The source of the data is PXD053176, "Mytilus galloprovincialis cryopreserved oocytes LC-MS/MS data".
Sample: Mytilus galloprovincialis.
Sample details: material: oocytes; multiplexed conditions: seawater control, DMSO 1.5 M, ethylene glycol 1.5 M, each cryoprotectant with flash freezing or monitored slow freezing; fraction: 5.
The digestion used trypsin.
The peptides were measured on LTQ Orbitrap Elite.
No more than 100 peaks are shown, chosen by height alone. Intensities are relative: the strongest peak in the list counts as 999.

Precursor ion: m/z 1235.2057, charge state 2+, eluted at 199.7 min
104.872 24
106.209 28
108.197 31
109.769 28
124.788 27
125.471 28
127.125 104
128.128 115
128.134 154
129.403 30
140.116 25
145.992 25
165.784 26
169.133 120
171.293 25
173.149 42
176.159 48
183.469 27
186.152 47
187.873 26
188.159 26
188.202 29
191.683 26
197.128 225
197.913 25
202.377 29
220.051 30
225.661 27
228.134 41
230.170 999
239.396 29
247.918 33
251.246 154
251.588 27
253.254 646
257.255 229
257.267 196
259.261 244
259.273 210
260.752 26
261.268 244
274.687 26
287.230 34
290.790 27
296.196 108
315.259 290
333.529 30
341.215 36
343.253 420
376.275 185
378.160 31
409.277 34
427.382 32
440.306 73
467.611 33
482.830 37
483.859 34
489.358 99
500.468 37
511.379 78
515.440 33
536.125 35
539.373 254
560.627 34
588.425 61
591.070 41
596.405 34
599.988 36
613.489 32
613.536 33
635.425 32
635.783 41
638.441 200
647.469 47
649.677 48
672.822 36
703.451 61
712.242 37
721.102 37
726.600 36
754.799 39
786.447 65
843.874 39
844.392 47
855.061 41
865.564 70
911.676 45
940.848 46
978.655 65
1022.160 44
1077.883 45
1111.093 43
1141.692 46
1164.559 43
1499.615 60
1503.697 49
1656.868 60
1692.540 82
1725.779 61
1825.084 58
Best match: (+229.16)-LPVVIGGLLDVDC(+57.02)GEDVIK(+229.16), near certain, 99%
Error: +0.1 ppm
Backbone bonds with an ion: 11 of 18
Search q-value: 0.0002
Species: Mytilus galloprovincialis
Precursor neutral mass: 2468.397 Da
Residues the ladder does not order: I5-G7, L9-V11, D12-E15
Peaks accounted for: tag ion at 230.170 | b1 at 343.253 | a1 at 315.259 | b3 at 539.373 | b4 at 638.441 | y1 at 376.275 | reporter ion at 128.134 | reporter ion at 128.128 | internal PVV at 296.196 | reporter ion at 127.125 | y2 at 489.358 | a3 at 511.379 | b2 at 440.306 | b7 at 865.564 | b8 at 978.655 | y3 at 588.425 | y4 at 703.451 | y8 at 1164.559 | internal IGG at 228.134 | internal IGGL at 341.215 | internal PVVI at 409.277